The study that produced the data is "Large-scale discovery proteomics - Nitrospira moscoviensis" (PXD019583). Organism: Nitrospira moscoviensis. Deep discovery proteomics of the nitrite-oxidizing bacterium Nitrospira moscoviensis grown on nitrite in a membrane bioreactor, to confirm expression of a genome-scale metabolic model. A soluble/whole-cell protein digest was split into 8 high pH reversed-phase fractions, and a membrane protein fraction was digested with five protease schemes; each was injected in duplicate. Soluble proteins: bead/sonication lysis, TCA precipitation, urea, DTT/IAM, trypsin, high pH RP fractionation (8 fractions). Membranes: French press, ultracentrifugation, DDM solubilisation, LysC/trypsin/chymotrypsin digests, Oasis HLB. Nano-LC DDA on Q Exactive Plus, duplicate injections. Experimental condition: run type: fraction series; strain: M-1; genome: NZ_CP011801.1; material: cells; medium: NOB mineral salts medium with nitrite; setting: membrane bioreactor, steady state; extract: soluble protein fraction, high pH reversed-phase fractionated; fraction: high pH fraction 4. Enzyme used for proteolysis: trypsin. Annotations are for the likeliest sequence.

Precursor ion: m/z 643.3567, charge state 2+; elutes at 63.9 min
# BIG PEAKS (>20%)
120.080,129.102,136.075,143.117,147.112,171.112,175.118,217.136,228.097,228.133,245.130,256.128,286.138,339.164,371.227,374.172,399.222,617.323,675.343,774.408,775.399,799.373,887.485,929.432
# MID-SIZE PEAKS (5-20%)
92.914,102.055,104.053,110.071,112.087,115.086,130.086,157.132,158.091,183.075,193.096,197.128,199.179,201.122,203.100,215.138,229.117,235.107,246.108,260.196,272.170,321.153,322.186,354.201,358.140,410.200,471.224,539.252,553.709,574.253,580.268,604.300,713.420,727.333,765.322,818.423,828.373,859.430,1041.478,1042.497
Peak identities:
286.138  b3
175.118  y1
774.408  y7
675.343  y6
143.117  a2
171.112  b2
887.485  y8
399.222  b4
371.227  a4
604.300  y5
158.091  y1-NH3
112.087  imm. R-NH3
Rank 1: GLDLIVANDVTR
Assignment confidence: 0.99
Chemical formula: C55H96N16O19; Monoisotopic mass: 1284.7038 Da; Matched intensity: 31%; Cleavages seen: 7 of 11; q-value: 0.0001; Protein: Coenzyme A biosynthesis bifunctional protein CoaBC (coaBC, A0A0K2GCB7); Location: 349-360; Order taken from the database: G1-L2, N8-T11
Likely also present: SSAITTFEEFR, 2+, precursor 644.31. Ions: b3 246.108, y2 322.186, y4 580.268, y5 727.333, y7 929.432